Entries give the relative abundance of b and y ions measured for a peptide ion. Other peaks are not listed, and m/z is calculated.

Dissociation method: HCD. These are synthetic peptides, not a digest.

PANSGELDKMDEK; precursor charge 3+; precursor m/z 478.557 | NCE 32
147.113 0.395 [y_1]
169.097 0.554 [b_2]
276.155 1.000 [y_2]
283.140 0.288 [b_3]
325.663 0.073 [y_5++]
370.172 0.129 [b_4]
383.176 0.048 [y_6++]
391.182 0.213 [y_3]
427.194 0.087 [b_5]
439.718 0.152 [y_7++]
522.223 0.487 [y_4]
532.750 0.169 [y_9++]
556.236 0.401 [b_6]
576.266 0.428 [y_10++]
579.758 0.396 [b_11++]
633.288 0.466 [y_11++]
650.318 0.375 [y_5]
668.806 0.563 [y_12++]
669.320 0.461 [b_7]
765.345 0.511 [y_6]
784.347 0.199 [b_8]
878.429 0.377 [y_7]
912.442 0.018 [b_9]
1007.471 0.108 [y_8]
1064.493 0.235 [y_9]
1151.525 0.194 [y_10]

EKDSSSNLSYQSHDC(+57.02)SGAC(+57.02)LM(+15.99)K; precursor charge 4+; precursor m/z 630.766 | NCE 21
147.113 0.028 [y_1]
374.659 0.060 [b_7++]
431.201 0.106 [b_8++]
474.717 0.091 [b_9++]
524.880 0.084 [y_13+++]
553.890 0.107 [y_14+++]
567.263 0.040 [y_4]
591.585 0.084 [y_15+++]
620.278 0.031 [b_11++]
629.599 0.026 [y_16+++]
634.268 0.034 [b_6]
638.300 0.025 [y_5]
641.255 0.089 [y_11++]
695.321 0.038 [y_6]
705.278 0.210 [b_19+++]
705.284 0.210 [y_12++]
748.311 0.240 [b_7]
782.354 0.019 [y_7]
786.816 0.688 [y_13++]
830.332 1.000 [y_14++]
861.395 0.063 [b_8]
886.874 0.125 [y_15++]
913.368 0.020 [b_16++]
941.879 0.017 [b_17++]
942.384 0.020 [y_8]
943.895 0.017 [y_16++]
948.427 0.027 [b_9]

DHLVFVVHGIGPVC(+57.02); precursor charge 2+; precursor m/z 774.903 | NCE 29
179.048 0.309 [y_1]
253.093 1.000 [b_2]
278.117 0.026 [y_2]
366.177 0.874 [b_3]
375.170 0.162 [y_3]
432.191 0.261 [y_4]
465.246 0.353 [b_4]
474.259 0.019 [b_8++]
502.769 0.113 [b_9++]
559.311 0.024 [b_10++]
587.822 0.095 [b_11++]
602.297 0.115 [y_6]
612.314 0.143 [b_5]
636.348 0.049 [b_12++]
685.883 0.133 [b_13++]
711.382 0.144 [b_6]
717.390 0.050 [y_13++]
739.356 0.191 [y_7]
810.451 0.108 [b_7]
838.424 0.119 [y_8]
937.492 0.114 [y_9]
947.510 0.050 [b_8]
1004.531 0.082 [b_9]
1084.561 0.379 [y_10]
1117.615 0.148 [b_10]
1174.637 0.082 [b_11]
1183.629 0.302 [y_11]
1296.713 0.191 [y_12]
1370.758 0.043 [b_13]

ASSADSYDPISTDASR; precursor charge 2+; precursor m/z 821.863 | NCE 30
159.076 0.087 [b_2]
175.119 0.056 [y_1]
246.108 0.042 [b_3]
262.151 0.021 [y_2]
317.146 0.027 [b_4]
333.188 0.114 [y_3]
423.719 0.028 [y_8++]
432.173 0.078 [b_5]
448.215 0.045 [y_4]
519.205 0.036 [b_6]
549.263 0.051 [y_5]
636.295 0.217 [y_6]
749.379 0.041 [y_7]
797.295 0.041 [b_8]
846.432 1.000 [y_8]
961.458 0.377 [y_9]
1124.522 0.180 [y_10]
1211.554 0.163 [y_11]
1326.581 0.151 [y_12]
1397.618 0.035 [y_13]

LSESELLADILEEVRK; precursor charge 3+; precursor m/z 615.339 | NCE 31
147.113 0.150 [y_1]
201.123 0.395 [b_2]
330.166 0.186 [b_3]
402.282 0.091 [y_3]
501.285 0.056 [y_8++]
531.325 0.075 [y_4]
536.803 0.188 [y_9++]
546.241 0.083 [b_5]
593.346 0.259 [y_10++]
649.888 0.299 [y_11++]
660.367 0.279 [y_5]
714.409 0.166 [y_12++]
757.925 0.726 [y_13++]
773.452 0.303 [y_6]
822.446 0.721 [y_14++]
865.962 1.000 [y_15++]
886.536 0.196 [y_7]
1001.563 0.305 [y_8]
1072.600 0.433 [y_9]
1185.684 0.202 [y_10]

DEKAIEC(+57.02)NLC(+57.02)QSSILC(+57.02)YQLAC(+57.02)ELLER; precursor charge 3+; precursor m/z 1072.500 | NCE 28
175.119 0.185 [y_1]
245.077 0.018 [b_2]
304.162 0.226 [y_2]
373.172 0.035 [b_3]
417.246 0.240 [y_3]
444.209 0.132 [b_4]
530.330 0.167 [y_4]
537.250 0.043 [b_9++]
557.293 0.282 [b_5]
617.266 0.022 [b_10++]
659.372 0.160 [y_5]
681.295 0.041 [b_11++]
686.336 0.129 [b_6]
724.811 0.037 [b_12++]
727.842 0.028 [y_11++]
768.327 0.037 [b_13++]
819.403 0.555 [y_6]
846.366 0.060 [b_7]
881.411 0.036 [b_15++]
890.440 1.000 [y_7]
960.409 0.088 [b_8]
961.426 0.058 [b_16++]
1003.524 0.658 [y_8]
1106.987 0.021 [b_18++]
1131.583 0.401 [y_9]
1163.529 0.045 [b_19++]
1233.524 0.113 [b_10]
1294.646 0.497 [y_10]
1361.582 0.058 [b_11]
1448.615 0.043 [b_12]
1454.677 0.504 [y_11]
1456.668 0.117 [b_24++]
1535.646 0.046 [b_13]
1567.761 0.317 [y_12]
1648.731 0.073 [b_14]
1680.845 0.049 [y_13]
1761.815 0.039 [b_15]
1767.877 0.026 [y_14]

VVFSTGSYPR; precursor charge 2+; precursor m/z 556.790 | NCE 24
175.119 0.010 [y_1]
199.144 0.573 [b_2]
272.172 0.050 [y_2]
340.672 0.018 [y_6++]
346.213 0.086 [b_3]
384.188 0.004 [y_7++]
433.245 0.029 [b_4]
435.235 0.029 [y_3]
457.722 0.216 [y_8++]
507.256 0.023 [y_9++]
522.267 0.044 [y_4]
534.292 0.006 [b_5]
579.289 0.223 [y_5]
591.314 0.004 [b_6]
678.346 0.004 [b_7]
680.336 0.202 [y_6]
767.368 0.347 [y_7]
841.409 0.002 [b_8]
914.437 1.000 [y_8]
938.462 0.001 [b_9]
1013.505 0.039 [y_9]

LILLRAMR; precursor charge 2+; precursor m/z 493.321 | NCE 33
175.119 1.000 [y_1]
227.175 0.456 [b_2]
267.152 0.053 [y_4++]
340.259 0.120 [b_3]
377.197 0.087 [y_3]
380.237 0.102 [y_6++]
436.779 0.122 [y_7++]
609.445 0.056 [b_5]
646.382 0.068 [y_5]
759.466 0.144 [y_6]
811.522 0.198 [b_7]

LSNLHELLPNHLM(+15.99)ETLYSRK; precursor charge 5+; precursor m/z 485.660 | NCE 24
147.113 0.022 [y_1]
201.123 0.044 [b_2]
277.158 0.062 [y_4++]
303.214 0.008 [y_2]
315.166 0.010 [b_3]
333.700 0.024 [y_5++]
347.680 0.015 [b_6++]
384.224 0.035 [y_6++]
390.246 0.086 [y_3]
404.222 0.020 [b_7++]
460.764 0.017 [b_8++]
461.258 0.009 [b_12+++]
502.257 0.121 [y_12+++]
522.263 0.012 [y_8++]
539.952 0.025 [y_13+++]
553.309 0.258 [y_4]
577.647 0.016 [y_14+++]
578.805 1.000 [y_9++]
586.966 0.013 [b_15+++]
620.661 0.017 [y_15+++]
634.841 0.012 [b_11++]
647.335 0.034 [y_10++]
694.352 0.051 [b_6]
704.356 0.031 [y_11++]
752.882 0.151 [y_12++]
764.901 0.017 [b_13++]
807.436 0.047 [b_7]
809.424 0.020 [y_13++]
879.946 0.014 [b_15++]

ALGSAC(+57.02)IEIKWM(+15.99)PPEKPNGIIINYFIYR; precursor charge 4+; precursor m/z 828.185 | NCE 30
175.119 0.161 [y_1]
185.128 0.598 [b_2]
242.150 0.212 [b_3]
329.182 0.076 [b_4]
338.182 0.046 [y_2]
400.219 0.038 [b_5]
451.266 0.147 [y_3]
560.250 0.025 [b_6]
598.335 0.345 [y_4]
645.356 0.094 [y_16+++]
673.334 0.043 [b_7]
741.909 0.091 [y_12++]
761.398 0.343 [y_5]
799.093 0.092 [y_19+++]
802.376 0.035 [b_8]
805.956 0.112 [y_13++]
836.787 0.045 [y_20+++]
875.441 0.733 [y_6]
914.460 0.044 [b_16++]
915.460 0.115 [b_9]
917.496 0.205 [y_22+++]
919.004 0.137 [y_15++]
962.987 0.087 [b_17++]
967.530 1.000 [y_16++]
970.840 0.228 [y_23+++]
988.525 0.500 [y_7]
994.519 0.182 [y_24+++]
1023.529 0.103 [y_25+++]
1041.048 0.196 [y_17++]
1042.536 0.566 [y_26+++]
1043.555 0.695 [b_10]
1048.519 0.050 [b_19++]
1101.609 0.335 [y_8]
1134.088 0.174 [y_18++]
1161.603 0.039 [b_21++]
1198.135 0.048 [y_19++]
1214.693 0.046 [y_9]
1319.198 0.072 [y_21++]
1482.810 0.212 [y_12]

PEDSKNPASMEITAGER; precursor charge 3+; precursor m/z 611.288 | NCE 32
175.119 0.167 [y_1]
227.103 0.223 [b_2]
267.138 0.021 [y_5++]
323.680 0.021 [y_6++]
342.130 0.126 [b_3]
361.183 0.174 [y_3]
384.680 0.145 [b_7++]
420.198 0.142 [b_8++]
429.162 0.035 [b_4]
432.220 0.316 [y_4]
463.714 0.104 [b_9++]
529.235 0.033 [b_10++]
533.268 1.000 [y_5]
557.257 0.141 [b_5]
581.282 0.167 [y_11++]
593.756 0.249 [b_11++]
646.352 0.687 [y_6]
671.299 0.176 [b_6]
775.394 0.645 [y_7]
803.380 0.043 [y_15++]
839.389 0.053 [b_8]
867.902 0.152 [y_16++]
906.435 0.324 [y_8]
926.421 0.074 [b_9]
993.467 0.897 [y_9]
1064.504 0.092 [y_10]
1161.557 0.287 [y_11]
1186.505 0.072 [b_11]

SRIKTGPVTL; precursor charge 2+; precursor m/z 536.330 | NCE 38
132.102 0.380 [y_1]
233.150 1.000 [y_2]
244.140 0.367 [b_2]
293.687 0.015 [b_5++]
322.198 0.152 [b_6++]
357.224 0.237 [b_3]
370.724 0.295 [b_7++]
420.259 0.391 [b_8++]
429.271 0.085 [y_4]
470.782 0.141 [b_9++]
485.319 0.498 [b_4]
586.367 0.197 [b_5]
643.389 0.873 [b_6]
715.435 0.027 [y_7]
740.441 0.129 [b_7]
839.510 0.347 [b_8]
940.557 0.040 [b_9]

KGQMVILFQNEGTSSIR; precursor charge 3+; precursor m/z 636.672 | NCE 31
175.119 0.109 [y_1]
186.124 0.008 [b_2]
272.649 0.015 [b_5++]
288.203 0.042 [y_2]
314.182 0.033 [b_3]
329.191 0.017 [b_6++]
375.235 0.094 [y_3]
385.733 0.053 [b_7++]
445.223 0.052 [b_4]
462.267 0.206 [y_4]
544.291 0.299 [b_5]
563.315 0.171 [y_5]
569.778 0.018 [y_10++]
580.318 0.031 [b_10++]
620.336 1.000 [y_6]
644.840 0.044 [b_11++]
657.375 0.659 [b_6]
749.379 0.289 [y_7]
770.459 0.717 [b_7]
863.422 0.639 [y_8]
917.528 0.264 [b_8]
991.480 0.152 [y_9]
1045.586 0.099 [b_9]
1138.549 0.051 [y_10]